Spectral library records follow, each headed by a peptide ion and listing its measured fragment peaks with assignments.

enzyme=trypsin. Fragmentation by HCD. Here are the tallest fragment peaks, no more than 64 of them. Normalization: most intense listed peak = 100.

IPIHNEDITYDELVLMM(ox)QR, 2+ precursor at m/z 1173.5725
110.072 27 H immonium
136.076 24 Y immonium
175.119 54 y1
183.150 10 a2
211.145 22 b2
251.151 9
303.684 33
348.205 22 PIH internal
386.217 8 y3-CH4SO
392.183 11
392.228 8
433.295 20 a4
450.214 10 y3
461.289 27 b4
496.180 9 HNED internal
569.377 9
575.333 11 b5
581.259 9 y4
609.267 8
628.341 51
660.303 12
670.430 24
678.314 11
694.344 30 y5
706.315 9 PIHNED internal
706.439 8
755.153 33
759.373 9
791.410 19 a7
802.390 8
819.401 49 b7
932.488 10 b8
971.538 10 y8-CH4SO
979.968 44 y16-CH4SO++
1011.969 46 y16++
1035.541 20 y8
1085.045 10 y18-CH4SO++
1086.570 8 y9-CH4SO
1117.045 29 y18++
1129.644 10
1133.064 9
1141.579 55 parent-CH4SO++
1142.079 100 parent-CH4SO++ 13C
1156.652 38
1164.594 8 parent-H2O++
1166.074 12
1171.647 9
1238.593 19
1311.620 8 b11
1313.629 21 y10
1325.620 26
1350.680 39 y11-CH4SO
1414.680 23 y11
1438.712 30
1441.680 9
1463.756 9 y12-CH4SO
1561.819 8
1578.807 16
1579.788 8
1642.785 8 y13
1653.816 10
1772.837 8
1821.886 29 y15-CH4SO
1823.863 8
Probability: 90%
Also possible: IPIHNEDITYDELVLM(ox)MQR - 5%

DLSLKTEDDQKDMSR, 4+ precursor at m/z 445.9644
110.071 3
120.081 4
129.102 57
130.086 4
136.076 5
138.091 3
141.102 8
143.118 5
147.113 6
149.045 6
156.102 6
167.055 8
173.128 37
175.119 15 y1
183.113 10
184.097 3
201.123 100 a2
202.082 4
203.103 7 TE-CO internal
215.441 12
225.043 4
229.118 9 b2
231.097 6 TE internal
240.134 8
242.186 3 LK internal
262.151 8 y2
272.171 7
322.186 4
341.018 8
342.018 10
359.028 50
360.028 53
361.026 14
373.684 20 y6-H2O++
374.176 17 y6-NH3++
382.689 4 y6++
393.191 23 y3
430.088 7
440.205 5 y7++
459.246 4
497.716 7 y8++
508.218 38 y4
518.246 7 y13+++
562.236 5 y9++
587.307 4
589.246 5
604.252 3 y10-NH3++
605.290 3
606.292 5
612.761 18 y10++
636.312 13 y5
649.321 3
668.298 4 y11-NH3++
674.337 10
675.339 11
676.808 16 y11++
719.375 4
747.343 5 y6-NH3
762.403 3
764.370 6 y6
789.361 5
879.399 6 y7
994.426 6 y8
1224.513 4 y10
Probability: 99%